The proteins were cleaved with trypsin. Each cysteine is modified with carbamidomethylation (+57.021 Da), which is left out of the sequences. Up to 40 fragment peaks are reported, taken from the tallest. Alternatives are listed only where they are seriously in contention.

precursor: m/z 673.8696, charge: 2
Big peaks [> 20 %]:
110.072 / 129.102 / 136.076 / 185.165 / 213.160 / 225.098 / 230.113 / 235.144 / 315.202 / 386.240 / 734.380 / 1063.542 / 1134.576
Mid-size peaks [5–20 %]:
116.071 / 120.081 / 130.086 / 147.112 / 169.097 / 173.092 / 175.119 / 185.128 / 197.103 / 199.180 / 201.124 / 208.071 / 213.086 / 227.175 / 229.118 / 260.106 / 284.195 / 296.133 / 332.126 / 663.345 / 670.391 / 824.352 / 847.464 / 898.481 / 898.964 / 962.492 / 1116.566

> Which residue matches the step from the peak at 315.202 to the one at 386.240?
A gap of 71.038 fits alanine (A), residue mass 71.037.

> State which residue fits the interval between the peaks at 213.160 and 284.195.
The residue mass of alanine (A) is 71.037, which matches the gap of 71.035.

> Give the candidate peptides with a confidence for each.
VIATDLANYAPAK (confidence 99%)

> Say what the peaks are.
129.102 = y1-18; 130.086 = y1-17; 136.076 = imm Y; 147.112 = y1; 169.097 = int AP; 173.092 = int AT; 185.128 = int IA; 185.165 = a2; 201.124 = y2-17; 213.160 = b2; 229.118 = int DL; 284.195 = b3; 315.202 = y3; 386.240 = y4; 663.345 = y6; 734.380 = y7; 847.464 = y8; 962.492 = y9; 1063.542 = y10; 1116.566 = y11-18; 1134.576 = y11

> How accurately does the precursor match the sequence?
A theoretical m/z of 673.8694 puts the error at +0.4 ppm.

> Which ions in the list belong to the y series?
y1, y3, y4, y6, y7, y8, y9, y10 and y11.